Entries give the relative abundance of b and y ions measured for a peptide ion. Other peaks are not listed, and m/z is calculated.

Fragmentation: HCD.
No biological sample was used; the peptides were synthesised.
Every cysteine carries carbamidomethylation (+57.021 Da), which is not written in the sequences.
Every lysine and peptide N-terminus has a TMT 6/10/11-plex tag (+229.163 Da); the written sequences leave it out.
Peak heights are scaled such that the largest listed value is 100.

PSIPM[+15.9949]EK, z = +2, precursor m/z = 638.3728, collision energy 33
[376.28] 25 [y1]
[414.26] 38 [b2]
[527.34] 100 [b3]
[749.41] 62 [y4]

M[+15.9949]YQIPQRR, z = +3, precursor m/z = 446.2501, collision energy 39
[175.12] 100 [y1]
[278.67] 72 [y4²⁺]
[331.22] 4 [y2]
[335.21] 9 [y5²⁺]
[377.21] 36 [b1]
[399.24] 19 [y6²⁺]
[459.28] 11 [y3]
[480.77] 49 [y7²⁺]
[556.33] 87 [y4]
[668.33] 26 [b3]
[960.54] 4 [y7]

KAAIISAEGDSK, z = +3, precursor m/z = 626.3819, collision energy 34
[294.22] 4 [b1²⁺]
[329.74] 10 [b2²⁺]
[365.25] 86 [b3²⁺]
[376.28] 33 [y1]
[421.80] 100 [b4²⁺]
[463.31] 54 [y2]
[478.34] 84 [b5²⁺]
[521.85] 69 [b6²⁺]
[557.37] 34 [b7²⁺]
[578.33] 17 [y3]
[587.43] 5 [b1]
[621.89] 46 [b8²⁺]
[635.36] 61 [y4]
[650.41] 14 [b9²⁺]
[707.92] 20 [b10²⁺]
[729.50] 11 [b3]
[764.40] 30 [y5]
[835.44] 23 [y6]
[842.59] 12 [b4]
[922.47] 43 [y7]
[1035.55] 13 [y8]

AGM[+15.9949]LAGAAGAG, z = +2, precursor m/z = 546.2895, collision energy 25
[147.08] 36 [y2]
[204.10] 36 [y3]
[275.14] 36 [y4]
[346.17] 4 [y5]
[403.19] 7 [y6]
[505.26] 14 [b3]
[618.35] 25 [b4]
[689.39] 54 [b5]
[746.41] 93 [b6]
[817.44] 100 [b7]
[888.48] 71 [b8]
[945.50] 50 [b9]

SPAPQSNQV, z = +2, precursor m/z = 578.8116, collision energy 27
[246.14] 13 [y2]
[317.20] 7 [b1]
[360.19] 5 [y3]
[485.29] 100 [b3]
[582.34] 2 [b4]
[672.33] 16 [y6]
[710.40] 50 [b5]
[797.44] 21 [b6]
[840.42] 1 [y8]
[911.48] 23 [b7]
[1039.54] 1 [b8]

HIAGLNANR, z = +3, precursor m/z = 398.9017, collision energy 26
[175.12] 13 [y1]
[184.12] 6 [b1²⁺]
[237.62] 2 [y4²⁺]
[240.66] 19 [b2²⁺]
[276.18] 16 [b3²⁺]
[289.16] 6 [y2]
[294.17] 2 [y5²⁺]
[304.69] 24 [b4²⁺]
[360.20] 16 [y3]
[367.23] 100 [b1]
[418.25] 5 [b6²⁺]
[453.77] 1 [b7²⁺]
[474.24] 52 [y4]
[480.31] 20 [b2]
[551.35] 8 [b3]
[587.33] 8 [y5]
[608.37] 33 [b4]
[644.35] 60 [y6]
[715.38] 22 [y7]
[721.46] 5 [b5]

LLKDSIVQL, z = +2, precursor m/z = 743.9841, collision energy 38
[132.10] 2 [y1]
[260.16] 8 [y2]
[343.25] 17 [b1]
[359.23] 2 [y3]
[456.34] 9 [b2]
[464.82] 95 [b4²⁺]
[508.33] 87 [b5²⁺]
[564.87] 100 [b6²⁺]
[614.41] 78 [b7²⁺]
[678.44] 48 [b8²⁺]
[813.60] 2 [b3]
[928.62] 7 [b4]
[1015.66] 10 [b5]
[1031.63] 4 [y7]
[1128.74] 9 [b6]
[1144.71] 4 [y8]
[1227.81] 6 [b7]

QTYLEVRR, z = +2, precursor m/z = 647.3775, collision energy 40
[175.12] 100 [y1]
[331.22] 2 [y2]
[358.23] 21 [b1]
[430.29] 6 [y3]
[459.28] 13 [b2]
[560.32] 8 [b7²⁺]
[622.34] 23 [b3]
[735.42] 19 [b4]
[835.48] 2 [y6]
[864.47] 37 [b5]
[936.53] 6 [y7]
[963.53] 12 [b6]

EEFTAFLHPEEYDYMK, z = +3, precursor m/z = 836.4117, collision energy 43
[359.21] 15 [b1]
[376.28] 52 [y1]
[488.26] 28 [b2]
[507.32] 23 [y2]
[635.32] 27 [b3]
[670.38] 35 [y3]
[736.37] 57 [b4]
[785.41] 13 [y4]
[807.41] 100 [b5]
[948.47] 8 [y5]
[954.48] 64 [b6]
[1067.56] 15 [b7]
[1077.51] 6 [y6]
[1206.56] 3 [y7]
[1303.61] 7 [y8]